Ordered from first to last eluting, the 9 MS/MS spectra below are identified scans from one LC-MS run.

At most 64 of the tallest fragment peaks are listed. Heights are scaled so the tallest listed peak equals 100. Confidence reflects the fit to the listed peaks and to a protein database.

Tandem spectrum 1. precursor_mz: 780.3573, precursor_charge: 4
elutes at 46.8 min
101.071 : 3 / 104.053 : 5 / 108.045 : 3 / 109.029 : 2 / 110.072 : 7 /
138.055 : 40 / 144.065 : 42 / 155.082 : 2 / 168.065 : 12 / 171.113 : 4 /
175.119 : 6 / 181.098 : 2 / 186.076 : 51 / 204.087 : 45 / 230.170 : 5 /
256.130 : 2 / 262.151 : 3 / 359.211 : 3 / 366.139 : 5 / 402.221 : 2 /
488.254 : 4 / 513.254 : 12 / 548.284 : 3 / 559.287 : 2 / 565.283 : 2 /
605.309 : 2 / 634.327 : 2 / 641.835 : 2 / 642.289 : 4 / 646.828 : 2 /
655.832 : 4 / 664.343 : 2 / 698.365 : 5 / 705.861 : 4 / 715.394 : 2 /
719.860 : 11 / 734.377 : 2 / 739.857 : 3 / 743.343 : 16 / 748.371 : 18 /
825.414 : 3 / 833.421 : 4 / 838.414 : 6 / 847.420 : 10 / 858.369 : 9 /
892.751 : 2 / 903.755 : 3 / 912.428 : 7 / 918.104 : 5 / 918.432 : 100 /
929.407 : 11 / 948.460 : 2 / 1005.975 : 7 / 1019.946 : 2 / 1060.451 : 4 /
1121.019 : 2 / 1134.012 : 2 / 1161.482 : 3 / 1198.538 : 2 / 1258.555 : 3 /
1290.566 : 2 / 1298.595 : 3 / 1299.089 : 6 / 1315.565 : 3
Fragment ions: [(175.119, "y1"), (262.151, "y2"), (513.254, "y5"), (642.289, "y6"), (743.343, "y7"), (858.369, "y8"), (929.407, "y9"), (1060.451, "y10"), (1258.555, "y12"), (1315.565, "y13"), (1019.946, "y21^2+"), (359.211, "b1"), (488.254, "b2"), (559.287, "b3"), (715.394, "b4"), (548.284, "b8^2+"), (605.309, "b10^2+"), (655.832, "b11^2+"), (719.860, "b12^2+"), (748.371, "b13^2+"), (847.420, "b15^2+"), (948.460, "b17^2+"), (1005.975, "b18^2+"), (1121.019, "b20^2+"), (698.365, "b4-NH3"), (646.828, "b11-H2O^2+"), (739.857, "b13-NH3^2+"), (838.414, "b15-H2O^2+"), (138.055, "HexNAc fragment oxonium"), (144.065, "HexNAc fragment oxonium"), (168.065, "HexNAc-2H2O oxonium"), (186.076, "HexNAc-H2O oxonium"), (204.087, "HexNAc oxonium"), (366.139, "HexHexNAc oxonium"), (918.432, "Y0^3+"), (155.082, "internal PG"), (256.130, "internal GPT"), (101.071, "immonium Q"), (104.053, "immonium M"), (110.072, "immonium H"), (230.170, "cleaved tag")]
What it could be:
1. [+229.1629]-EEARPPGEGGTQGPTMADTEGGHSR with O-linked sugar of composition HexNAc1Hex1 (+365.132 Da) (unlocalised) 0.90
Measured neutral mass: 3117.400 Da

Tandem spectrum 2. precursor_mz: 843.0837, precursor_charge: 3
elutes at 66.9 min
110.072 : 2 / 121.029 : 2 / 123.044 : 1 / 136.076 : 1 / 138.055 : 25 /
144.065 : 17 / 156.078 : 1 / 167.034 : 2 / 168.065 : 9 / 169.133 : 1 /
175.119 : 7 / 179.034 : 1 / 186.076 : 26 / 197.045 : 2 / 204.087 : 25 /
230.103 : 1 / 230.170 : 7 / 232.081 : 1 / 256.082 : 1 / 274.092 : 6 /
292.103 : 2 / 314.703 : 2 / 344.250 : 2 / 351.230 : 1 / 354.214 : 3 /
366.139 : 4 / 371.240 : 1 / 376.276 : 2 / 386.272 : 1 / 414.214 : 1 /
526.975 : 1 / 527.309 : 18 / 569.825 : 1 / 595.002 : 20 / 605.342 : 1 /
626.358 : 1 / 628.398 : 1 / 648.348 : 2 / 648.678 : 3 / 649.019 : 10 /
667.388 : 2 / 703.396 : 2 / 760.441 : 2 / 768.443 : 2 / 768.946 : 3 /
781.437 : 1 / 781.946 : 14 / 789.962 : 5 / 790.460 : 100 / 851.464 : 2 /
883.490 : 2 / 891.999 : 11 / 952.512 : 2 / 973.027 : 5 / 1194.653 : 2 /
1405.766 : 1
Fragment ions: [(175.119, "y1"), (371.240, "y3"), (667.388, "y6"), (952.512, "y9"), (1194.653, "y11"), (386.272, "b1"), (628.398, "b3"), (314.703, "b3^2+"), (569.825, "b8^2+"), (605.342, "b9^2+"), (703.396, "b11^2+"), (354.214, "y3-NH3"), (138.055, "HexNAc fragment oxonium"), (144.065, "HexNAc fragment oxonium"), (168.065, "HexNAc-2H2O oxonium"), (186.076, "HexNAc-H2O oxonium"), (204.087, "HexNAc oxonium"), (274.092, "NeuAc-H2O oxonium"), (292.103, "NeuAc oxonium"), (366.139, "HexHexNAc oxonium"), (527.309, "Y0^3+"), (595.002, "Y1^3+"), (790.460, "Y0^2+"), (891.999, "Y1^2+"), (230.170, "cleaved tag")]
What it could be:
1. [+229.1629]-RLETPSPQAPVR plus O-linked sugar of composition HexNAc1Hex1NeuAc2 (+947.323 Da), site not determined 0.90
Measured neutral mass: 2526.229 Da

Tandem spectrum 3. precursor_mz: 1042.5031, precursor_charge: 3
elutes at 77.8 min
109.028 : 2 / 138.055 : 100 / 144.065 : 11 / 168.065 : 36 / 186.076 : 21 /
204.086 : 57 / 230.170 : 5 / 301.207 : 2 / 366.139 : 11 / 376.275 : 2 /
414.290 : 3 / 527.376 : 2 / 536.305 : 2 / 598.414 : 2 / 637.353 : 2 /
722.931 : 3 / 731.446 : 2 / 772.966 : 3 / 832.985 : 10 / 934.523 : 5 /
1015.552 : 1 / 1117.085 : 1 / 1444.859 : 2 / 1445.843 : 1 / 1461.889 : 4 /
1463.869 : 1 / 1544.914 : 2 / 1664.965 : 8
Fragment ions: [(376.275, "y1"), (536.305, "y2"), (637.353, "y3"), (301.207, "b1"), (414.290, "b2"), (527.376, "b3"), (598.414, "b4"), (138.055, "HexNAc fragment oxonium"), (144.065, "HexNAc fragment oxonium"), (168.065, "HexNAc-2H2O oxonium"), (186.076, "HexNAc-H2O oxonium"), (204.086, "HexNAc oxonium"), (366.139, "HexHexNAc oxonium"), (731.446, "Y0^2+"), (832.985, "Y1^2+"), (934.523, "Y2^2+"), (1015.552, "Y3^2+"), (1461.889, "Y0"), (1664.965, "Y1"), (230.170, "cleaved tag")]
What it could be:
1. [+229.1629]-AIIAN[+1663.6082]LTC[+57.0215]K[+229.1629] 0.90
Modified residues: a TMT 6/10/11-plex tag on the N-terminus, an N-glycan of composition HexNAc5Hex4 on N5, carbamidomethylation on C8 and a TMT 6/10/11-plex tag on K9
Intensity explained: 95%
Measured neutral mass: 3124.487 Da
Order taken from the database: N5-L6

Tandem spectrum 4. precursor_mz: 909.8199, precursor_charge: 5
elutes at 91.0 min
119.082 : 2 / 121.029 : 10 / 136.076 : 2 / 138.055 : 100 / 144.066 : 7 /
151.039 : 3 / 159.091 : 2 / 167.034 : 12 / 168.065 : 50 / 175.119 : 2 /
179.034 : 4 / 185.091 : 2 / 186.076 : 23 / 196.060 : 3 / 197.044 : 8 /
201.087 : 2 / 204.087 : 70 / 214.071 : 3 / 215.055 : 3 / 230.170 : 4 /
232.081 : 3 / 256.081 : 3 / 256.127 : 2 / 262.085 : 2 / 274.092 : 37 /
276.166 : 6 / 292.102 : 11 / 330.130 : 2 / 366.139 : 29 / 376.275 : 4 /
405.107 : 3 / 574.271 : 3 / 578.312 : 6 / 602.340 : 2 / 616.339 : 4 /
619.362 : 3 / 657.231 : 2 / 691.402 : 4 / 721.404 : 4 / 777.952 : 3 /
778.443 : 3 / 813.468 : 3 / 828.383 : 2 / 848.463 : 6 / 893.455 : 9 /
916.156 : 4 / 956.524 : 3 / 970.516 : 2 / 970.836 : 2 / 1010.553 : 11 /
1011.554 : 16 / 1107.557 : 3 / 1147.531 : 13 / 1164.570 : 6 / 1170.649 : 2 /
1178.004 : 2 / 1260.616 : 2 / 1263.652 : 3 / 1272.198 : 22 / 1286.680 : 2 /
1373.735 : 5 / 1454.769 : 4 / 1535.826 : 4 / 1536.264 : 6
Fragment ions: [(175.119, "y1"), (276.166, "y2"), (616.339, "b6^2+"), (721.404, "b8^2+"), (777.952, "b9^2+"), (813.468, "b10^2+"), (138.055, "HexNAc fragment oxonium"), (144.066, "HexNAc fragment oxonium"), (168.065, "HexNAc-2H2O oxonium"), (186.076, "HexNAc-H2O oxonium"), (204.087, "HexNAc oxonium"), (274.092, "NeuAc-H2O oxonium"), (292.102, "NeuAc oxonium"), (366.139, "HexHexNAc oxonium"), (657.231, "HexHexNAcNeuAc oxonium"), (848.463, "Y1^3+"), (916.156, "Y2^3+"), (1170.649, "Y0^2+"), (1272.198, "Y1^2+"), (1373.735, "Y2^2+"), (1454.769, "Y3^2+"), (230.170, "cleaved tag")]
What it could be:
1. [+229.1629]-K[+229.1629]VC[+57.0215]PQC[+57.0215]PLLAPLN[+2204.7724]DTR 0.90
Modified residues: a TMT 6/10/11-plex tag on the N-terminus, a TMT 6/10/11-plex tag on K1, carbamidomethylation on C3, carbamidomethylation on C6 and an N-glycan of composition HexNAc4Hex5NeuAc2 on N13
Intensity explained: 69%
Measured neutral mass: 4544.063 Da
Order taken from the database: K1-C6, P7-L8, P11-D14

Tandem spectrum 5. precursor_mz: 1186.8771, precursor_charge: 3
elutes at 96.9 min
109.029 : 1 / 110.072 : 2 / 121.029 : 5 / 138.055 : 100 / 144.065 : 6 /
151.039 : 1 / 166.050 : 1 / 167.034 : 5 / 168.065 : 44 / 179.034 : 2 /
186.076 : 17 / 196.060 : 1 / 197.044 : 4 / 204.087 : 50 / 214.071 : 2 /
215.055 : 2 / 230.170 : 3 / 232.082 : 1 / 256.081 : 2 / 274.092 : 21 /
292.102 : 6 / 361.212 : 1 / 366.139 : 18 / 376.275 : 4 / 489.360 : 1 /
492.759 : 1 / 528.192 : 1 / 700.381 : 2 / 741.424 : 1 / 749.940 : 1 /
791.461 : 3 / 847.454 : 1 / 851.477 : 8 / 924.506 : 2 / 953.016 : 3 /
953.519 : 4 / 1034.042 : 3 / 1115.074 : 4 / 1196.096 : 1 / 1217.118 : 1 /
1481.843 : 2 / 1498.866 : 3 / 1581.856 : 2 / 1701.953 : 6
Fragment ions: [(376.275, "y1"), (489.360, "y2"), (361.212, "b1"), (138.055, "HexNAc fragment oxonium"), (144.065, "HexNAc fragment oxonium"), (168.065, "HexNAc-2H2O oxonium"), (186.076, "HexNAc-H2O oxonium"), (204.087, "HexNAc oxonium"), (274.092, "NeuAc-H2O oxonium"), (292.102, "NeuAc oxonium"), (366.139, "HexHexNAc oxonium"), (528.192, "Hex2HexNAc oxonium"), (749.940, "Y0^2+"), (851.477, "Y1^2+"), (924.506, "Y1+Fuc^2+"), (953.016, "Y2^2+"), (1034.042, "Y3^2+"), (1115.074, "Y4^2+"), (1196.096, "Y5^2+"), (1498.866, "Y0"), (1701.953, "Y1"), (230.170, "cleaved tag"), (953.519, "Y2^2+ M+1")]
What it could be:
1. [+229.1629]-MFN[+2059.7349]TSSLLK[+229.1629] 0.90
Modified residues: a TMT 6/10/11-plex tag on the N-terminus, an N-glycan of composition HexNAc4Hex5Fuc1NeuAc1 on N3 and a TMT 6/10/11-plex tag on K9
Intensity explained: 88%
Measured neutral mass: 3557.609 Da
Order taken from the database: F2-L7

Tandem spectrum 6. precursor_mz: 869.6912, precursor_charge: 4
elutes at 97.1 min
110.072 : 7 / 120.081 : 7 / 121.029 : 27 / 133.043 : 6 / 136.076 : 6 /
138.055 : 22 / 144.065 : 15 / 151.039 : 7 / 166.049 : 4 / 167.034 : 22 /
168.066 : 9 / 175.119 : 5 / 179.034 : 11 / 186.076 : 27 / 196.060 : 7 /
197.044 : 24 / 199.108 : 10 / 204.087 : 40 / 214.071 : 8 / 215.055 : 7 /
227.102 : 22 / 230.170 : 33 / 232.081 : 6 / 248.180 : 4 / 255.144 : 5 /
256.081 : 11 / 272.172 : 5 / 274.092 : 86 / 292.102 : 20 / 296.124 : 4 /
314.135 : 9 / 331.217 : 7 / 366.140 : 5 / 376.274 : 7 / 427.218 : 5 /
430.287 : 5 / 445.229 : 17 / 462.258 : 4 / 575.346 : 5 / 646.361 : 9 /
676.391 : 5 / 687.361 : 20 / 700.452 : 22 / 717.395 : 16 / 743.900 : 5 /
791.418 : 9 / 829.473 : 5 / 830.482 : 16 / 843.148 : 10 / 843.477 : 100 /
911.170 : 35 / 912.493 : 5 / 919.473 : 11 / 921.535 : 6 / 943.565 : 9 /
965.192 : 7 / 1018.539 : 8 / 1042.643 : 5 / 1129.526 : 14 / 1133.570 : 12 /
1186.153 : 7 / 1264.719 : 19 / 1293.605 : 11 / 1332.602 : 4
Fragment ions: [(175.119, "y1"), (272.172, "y2"), (687.361, "y6"), (1129.526, "y10"), (743.900, "y11^2+"), (331.217, "b1"), (430.287, "b2"), (646.361, "b4"), (717.395, "b5"), (830.482, "b6"), (943.565, "b7"), (1042.643, "b8"), (700.452, "b9^2+"), (921.535, "b13^2+"), (255.144, "y2-NH3"), (138.055, "HexNAc fragment oxonium"), (144.065, "HexNAc fragment oxonium"), (168.066, "HexNAc-2H2O oxonium"), (186.076, "HexNAc-H2O oxonium"), (204.087, "HexNAc oxonium"), (274.092, "NeuAc-H2O oxonium"), (292.102, "NeuAc oxonium"), (366.140, "HexHexNAc oxonium"), (843.477, "Y0^3+"), (911.170, "Y1^3+"), (1264.719, "Y0^2+"), (199.108, "internal PT"), (230.170, "cleaved tag")]
What it could be:
1. [+229.1629]-TVSEALLVK[+229.1629]PTEDGNIMPR, carrying O-linked sugar of composition HexNAc1Hex1NeuAc2 (+947.323 Da) at an undetermined site 0.90
Measured neutral mass: 3474.736 Da

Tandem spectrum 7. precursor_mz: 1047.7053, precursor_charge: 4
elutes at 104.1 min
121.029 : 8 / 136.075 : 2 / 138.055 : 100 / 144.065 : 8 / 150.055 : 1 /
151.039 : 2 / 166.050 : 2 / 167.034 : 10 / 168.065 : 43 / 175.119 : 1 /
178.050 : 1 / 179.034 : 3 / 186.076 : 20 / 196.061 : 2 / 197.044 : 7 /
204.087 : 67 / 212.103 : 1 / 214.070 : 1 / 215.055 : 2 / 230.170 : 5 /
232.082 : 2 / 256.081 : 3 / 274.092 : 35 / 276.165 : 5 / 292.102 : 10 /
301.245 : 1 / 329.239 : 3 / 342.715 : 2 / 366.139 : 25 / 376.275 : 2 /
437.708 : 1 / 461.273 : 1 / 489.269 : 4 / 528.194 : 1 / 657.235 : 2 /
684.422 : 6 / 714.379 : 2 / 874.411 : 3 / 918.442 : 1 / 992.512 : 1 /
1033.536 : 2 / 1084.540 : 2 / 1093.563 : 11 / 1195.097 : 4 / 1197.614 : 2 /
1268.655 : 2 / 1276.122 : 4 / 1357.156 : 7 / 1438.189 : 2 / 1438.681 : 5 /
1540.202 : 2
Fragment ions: [(175.119, "y1"), (276.165, "y2"), (329.239, "b1"), (489.269, "b2"), (714.379, "b4"), (874.411, "b5"), (1084.540, "b7"), (1197.614, "b8"), (1268.655, "b9"), (301.245, "a1"), (461.273, "a2"), (138.055, "HexNAc fragment oxonium"), (144.065, "HexNAc fragment oxonium"), (168.065, "HexNAc-2H2O oxonium"), (186.076, "HexNAc-H2O oxonium"), (204.087, "HexNAc oxonium"), (274.092, "NeuAc-H2O oxonium"), (292.102, "NeuAc oxonium"), (366.139, "HexHexNAc oxonium"), (528.194, "Hex2HexNAc oxonium"), (657.235, "HexHexNAcNeuAc oxonium"), (1093.563, "Y1^2+"), (1195.097, "Y2^2+"), (1276.122, "Y3^2+"), (1357.156, "Y4^2+"), (1438.189, "Y5^2+"), (230.170, "cleaved tag"), (1438.681, "Y5^2+ M+1")]
What it could be:
1. [+229.1629]-VC[+57.0215]PQC[+57.0215]PLLAPLN[+2204.7724]DTR 0.90
Modified residues: a TMT 6/10/11-plex tag on the N-terminus, carbamidomethylation on C2, carbamidomethylation on C5 and an N-glycan of composition HexNAc4Hex5NeuAc2 on N12
Intensity explained: 85%
Measured neutral mass: 4186.792 Da
Order taken from the database: P3-Q4, P6-L7, P10-D13

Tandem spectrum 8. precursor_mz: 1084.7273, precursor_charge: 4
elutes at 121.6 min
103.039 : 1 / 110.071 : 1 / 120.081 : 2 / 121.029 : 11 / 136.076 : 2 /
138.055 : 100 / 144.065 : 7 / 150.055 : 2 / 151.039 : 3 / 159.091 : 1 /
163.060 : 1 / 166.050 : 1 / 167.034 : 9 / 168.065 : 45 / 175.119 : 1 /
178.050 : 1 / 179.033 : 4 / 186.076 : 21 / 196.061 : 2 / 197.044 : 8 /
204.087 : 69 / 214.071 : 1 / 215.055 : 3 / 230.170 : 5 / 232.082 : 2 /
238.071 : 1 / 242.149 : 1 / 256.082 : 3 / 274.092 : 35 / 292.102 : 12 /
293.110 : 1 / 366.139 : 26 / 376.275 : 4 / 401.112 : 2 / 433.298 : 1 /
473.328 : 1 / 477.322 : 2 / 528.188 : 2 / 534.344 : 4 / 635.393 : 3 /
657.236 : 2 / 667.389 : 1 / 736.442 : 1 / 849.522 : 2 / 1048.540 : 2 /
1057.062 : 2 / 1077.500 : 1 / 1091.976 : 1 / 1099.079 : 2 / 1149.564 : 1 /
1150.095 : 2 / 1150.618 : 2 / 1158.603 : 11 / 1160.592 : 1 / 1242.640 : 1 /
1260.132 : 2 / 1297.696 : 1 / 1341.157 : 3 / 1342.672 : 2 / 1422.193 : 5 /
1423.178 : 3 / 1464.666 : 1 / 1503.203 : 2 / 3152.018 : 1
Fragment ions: [(376.275, "y1"), (477.322, "y2"), (534.344, "y3"), (635.393, "y4"), (736.442, "y5"), (849.522, "y6"), (1150.618, "y8"), (1297.696, "y9"), (1149.564, "b7"), (138.055, "HexNAc fragment oxonium"), (144.065, "HexNAc fragment oxonium"), (168.065, "HexNAc-2H2O oxonium"), (186.076, "HexNAc-H2O oxonium"), (204.087, "HexNAc oxonium"), (366.139, "HexHexNAc oxonium"), (528.188, "Hex2HexNAc oxonium"), (1057.062, "Y0^2+"), (1158.603, "Y1^2+"), (1260.132, "Y2^2+"), (1341.157, "Y3^2+"), (1422.193, "Y4^2+"), (1503.203, "Y5^2+"), (120.081, "immonium F"), (159.091, "immonium W"), (230.170, "cleaved tag")]
What it could be:
1. [+229.1629]-GNQTWFWDLTTGTK[+229.1629], glycosylated (about 2223 Da of glycan, composition uncertain) 0.90
Measured neutral mass: 4334.880 Da

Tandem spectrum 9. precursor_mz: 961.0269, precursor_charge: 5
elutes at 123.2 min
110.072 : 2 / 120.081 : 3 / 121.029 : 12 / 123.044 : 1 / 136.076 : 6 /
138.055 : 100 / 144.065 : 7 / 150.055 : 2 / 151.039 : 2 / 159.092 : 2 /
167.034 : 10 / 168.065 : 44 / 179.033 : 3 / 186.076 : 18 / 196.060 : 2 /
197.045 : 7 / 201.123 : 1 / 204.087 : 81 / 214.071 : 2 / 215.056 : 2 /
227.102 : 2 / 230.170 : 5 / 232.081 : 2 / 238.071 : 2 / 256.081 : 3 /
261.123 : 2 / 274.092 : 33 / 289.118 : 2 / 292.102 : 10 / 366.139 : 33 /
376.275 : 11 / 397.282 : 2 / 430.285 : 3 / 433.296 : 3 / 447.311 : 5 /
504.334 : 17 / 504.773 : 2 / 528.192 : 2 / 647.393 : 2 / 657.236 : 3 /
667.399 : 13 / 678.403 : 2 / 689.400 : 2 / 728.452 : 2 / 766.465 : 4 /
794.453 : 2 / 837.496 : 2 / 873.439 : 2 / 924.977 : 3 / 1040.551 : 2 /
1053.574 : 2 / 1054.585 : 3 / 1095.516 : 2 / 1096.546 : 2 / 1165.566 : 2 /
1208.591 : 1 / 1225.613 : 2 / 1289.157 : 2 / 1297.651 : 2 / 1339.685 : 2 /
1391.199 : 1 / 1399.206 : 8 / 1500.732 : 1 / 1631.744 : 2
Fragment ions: [(376.275, "y1"), (447.311, "y2"), (504.334, "y3"), (667.399, "y4"), (766.465, "y5"), (837.496, "y6"), (1053.574, "y8"), (430.285, "b2"), (678.403, "b4"), (138.055, "HexNAc fragment oxonium"), (144.065, "HexNAc fragment oxonium"), (168.065, "HexNAc-2H2O oxonium"), (186.076, "HexNAc-H2O oxonium"), (204.087, "HexNAc oxonium"), (274.092, "NeuAc-H2O oxonium"), (292.102, "NeuAc oxonium"), (366.139, "HexHexNAc oxonium"), (528.192, "Hex2HexNAc oxonium"), (657.236, "HexHexNAcNeuAc oxonium"), (1297.651, "Y0^2+"), (1399.206, "Y1^2+"), (1500.732, "Y2^2+"), (201.123, "internal IS"), (120.081, "immonium F"), (136.076, "immonium Y"), (230.170, "cleaved tag"), (1054.585, "y8 M+1")]
What it could be:
1. [+229.1629]-SLTFN[+2204.7724]ETYQDISEAVYGAK[+229.1629] via the M+2 peak 0.90
Modified residues: a TMT 6/10/11-plex tag on the N-terminus, an N-glycan of composition HexNAc4Hex5NeuAc2 on N5 and a TMT 6/10/11-plex tag on K19
Intensity explained: 81%
Measured neutral mass: 4800.098 Da (M+2 peak)
Order taken from the database: S1-L2, T3-F4, N5-I11, S12-E13

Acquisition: The sample under study is from Canis lupus familiaris. The proteins underwent trypsin digestion. Acquired on Q Exactive Plus.